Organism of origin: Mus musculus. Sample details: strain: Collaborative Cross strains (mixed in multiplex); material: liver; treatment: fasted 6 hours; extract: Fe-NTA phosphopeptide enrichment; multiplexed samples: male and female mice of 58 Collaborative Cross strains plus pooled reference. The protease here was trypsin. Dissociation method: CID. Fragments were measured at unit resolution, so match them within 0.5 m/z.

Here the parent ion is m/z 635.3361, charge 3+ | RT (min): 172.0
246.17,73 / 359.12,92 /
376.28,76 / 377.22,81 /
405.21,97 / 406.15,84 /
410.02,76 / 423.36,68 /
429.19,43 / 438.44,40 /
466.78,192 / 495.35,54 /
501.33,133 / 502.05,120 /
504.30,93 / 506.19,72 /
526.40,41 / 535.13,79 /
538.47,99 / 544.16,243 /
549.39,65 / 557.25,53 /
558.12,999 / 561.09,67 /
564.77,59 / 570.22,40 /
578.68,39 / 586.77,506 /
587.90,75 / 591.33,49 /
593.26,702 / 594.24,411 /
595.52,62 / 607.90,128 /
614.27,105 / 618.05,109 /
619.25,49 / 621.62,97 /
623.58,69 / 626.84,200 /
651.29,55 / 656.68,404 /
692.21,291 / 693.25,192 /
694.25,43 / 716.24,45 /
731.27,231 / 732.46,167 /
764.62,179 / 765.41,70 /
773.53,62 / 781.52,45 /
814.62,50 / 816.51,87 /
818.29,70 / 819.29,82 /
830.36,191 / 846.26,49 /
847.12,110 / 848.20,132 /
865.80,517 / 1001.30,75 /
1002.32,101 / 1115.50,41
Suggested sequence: [+229.1629]-FALGLSGGS[+79.9663]LVSM[+15.9949]LAR 95%
Modified residues: a TMT 6/10/11-plex tag on the N-terminus, phosphorylation on S9 and oxidation on M13
Chemical formula: C78[13C]4H140N20[15N]O26PS
Monoisotopic mass: 1902.9841 Da
Error: +1.2 ppm
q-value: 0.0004
Observed mass: 1902.986 Da
Order not fixed by the main ion series: A2-L3, S9-L10, S12-M13
Ion assignments: b_10-H3PO4²⁺ = 558.12 | y_5 = 593.26 | b_15²⁺ = 865.80 | y_11²⁺ = 586.77 | b_11²⁺ = 656.68 | y_6 = 692.21 | y_10²⁺ or b_3-NH3 = 544.16 | b_5 = 731.27 | b_8²⁺ = 466.78 | b_14²⁺ = 830.36 | y_15²⁺ or b_13-H2O²⁺ = 764.62 | b_9-H3PO4²⁺ = 501.33 | b_4 = 618.05 | y_11-H3PO4²⁺ = 538.47 | y_3 = 359.12 | b_15-H3PO4²⁺ = 816.51 | b_1 = 377.22 | b_9-H3PO4 = 1001.30 | y_2 = 246.17 | b_6 = 818.29 | b_3 = 561.09 | b_13²⁺ = 773.53